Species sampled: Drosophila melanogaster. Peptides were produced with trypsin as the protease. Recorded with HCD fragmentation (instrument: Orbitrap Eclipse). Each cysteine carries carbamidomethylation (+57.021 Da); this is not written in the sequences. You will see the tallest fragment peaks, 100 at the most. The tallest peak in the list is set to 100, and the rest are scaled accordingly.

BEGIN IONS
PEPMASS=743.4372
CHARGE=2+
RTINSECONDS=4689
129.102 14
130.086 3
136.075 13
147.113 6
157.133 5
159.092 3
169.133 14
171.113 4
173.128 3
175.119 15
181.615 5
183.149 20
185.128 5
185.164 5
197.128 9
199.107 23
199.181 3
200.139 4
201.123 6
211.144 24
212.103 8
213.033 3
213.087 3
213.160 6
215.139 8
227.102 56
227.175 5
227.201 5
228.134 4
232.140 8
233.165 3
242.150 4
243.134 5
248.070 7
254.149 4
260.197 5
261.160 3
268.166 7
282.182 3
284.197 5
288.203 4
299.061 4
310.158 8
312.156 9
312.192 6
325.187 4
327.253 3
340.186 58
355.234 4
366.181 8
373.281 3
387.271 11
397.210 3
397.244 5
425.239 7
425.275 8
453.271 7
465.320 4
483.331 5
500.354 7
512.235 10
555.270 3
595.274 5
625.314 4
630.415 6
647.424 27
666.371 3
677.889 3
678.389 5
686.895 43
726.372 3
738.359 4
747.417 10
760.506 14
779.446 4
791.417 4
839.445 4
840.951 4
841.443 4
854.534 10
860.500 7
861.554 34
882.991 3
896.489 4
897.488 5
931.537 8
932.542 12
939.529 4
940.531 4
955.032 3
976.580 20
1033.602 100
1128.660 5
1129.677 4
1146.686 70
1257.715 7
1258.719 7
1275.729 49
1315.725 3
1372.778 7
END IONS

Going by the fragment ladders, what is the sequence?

Precursor at m/z 743.4372 and 2+, hence neutral mass 1484.860 Da.

The y-ion series, read from the C-terminus, with a start of 19.018 (water plus a proton):
y1 175.119: +156.101 = R
y2 288.203: +113.084 = L/I
y3 387.271: +99.068 = V
y4 500.354: +113.083 = L/I
y5 647.424: +147.070 = F
y6 760.506: +113.082 = L/I
y7 861.554: +101.048 = T
y8 976.580: +115.026 = D
y9 1033.602: +57.022 = G
y10 1146.686: +113.084 = L/I
y11 1275.729: +129.043 = E
y12 1372.778: +97.049 = P
Subtract the last y ion from the whole peptide (MH+): 113.09 = L/I

In the b series, reading runs from the N-terminus and begins at a proton (1.007):
b2 211.144: +210.137 = perhaps L/I + P (order unknown)
b3 340.186: +129.042 = E
b4 453.271: +113.085 = L/I
b6 625.314: +172.043 = perhaps D + G (order unknown)
b7 726.372: +101.058 = T
b8 839.445: +113.073 = L/I

Answer: the peptide is LPELGDTIFIVLR, with calculated mass 1484.860 Da. These steps cannot tell L from I.

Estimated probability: 0.99
Peak annotations:
171.113: int LG
175.119: y1
183.149: a2
185.164: int IV-CO
197.128: int TI-H2O
199.107: int PE-CO
211.144: b2
213.160: int IV
215.139: int TI
227.102: int PE
233.165: int IF-CO
243.134: int EL
261.160: int IF
288.203: y2
312.192: a3
340.186: b3
387.271: y3
397.210: int PELG
425.275: a4
453.271: b4
483.331: y4-NH3
500.354: y4
512.235: int PELGD
625.314: b6
647.424: y5
677.889: y12-H2O++
678.389: y12-H2O++ M+1
686.895: y12++
726.372: b7
760.506: y6
839.445: b8
861.554: y7
976.580: y8
1033.602: y9
1146.686: y10
1257.715: y11-H2O
1258.719: y11-H2O M+1
1275.729: y11
1372.778: y12